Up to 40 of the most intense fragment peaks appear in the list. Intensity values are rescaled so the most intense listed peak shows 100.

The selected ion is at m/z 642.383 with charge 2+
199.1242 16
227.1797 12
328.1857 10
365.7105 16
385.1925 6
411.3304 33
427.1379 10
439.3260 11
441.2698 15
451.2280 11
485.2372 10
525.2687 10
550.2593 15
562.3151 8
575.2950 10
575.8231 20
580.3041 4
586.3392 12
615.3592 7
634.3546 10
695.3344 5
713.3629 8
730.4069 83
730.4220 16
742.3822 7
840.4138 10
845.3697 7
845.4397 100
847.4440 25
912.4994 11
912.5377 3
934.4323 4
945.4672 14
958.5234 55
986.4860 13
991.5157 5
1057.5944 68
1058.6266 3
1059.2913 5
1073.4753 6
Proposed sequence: LLVIDPASGATVK (probable)
Modifications: none; Calculated monoisotopic mass: 1282.7497 Da; Intensity explained: 56%; Backbone bonds with an ion: 5 of 12; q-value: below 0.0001; Protein: 40-residue YVTN family beta-propeller repeat protein (Fjoh_3065, A5FFE0); Measured neutral mass: 1282.751 Da
Peaks accounted for: y6 (562.3151), y8 (730.4069), y8^2 (365.7105), y9 (845.4397), y10 (958.5234), y11 (1057.5944), b2 (227.1797), b4 (439.3260), int. VID (328.1857), int. LVID (441.2698), int. PASGAT (485.2372)

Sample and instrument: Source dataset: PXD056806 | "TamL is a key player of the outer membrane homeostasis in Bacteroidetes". Sample origin: Flavobacterium johnsoniae. Proteolysis was carried out with trypsin. Run on timsTOF Pro.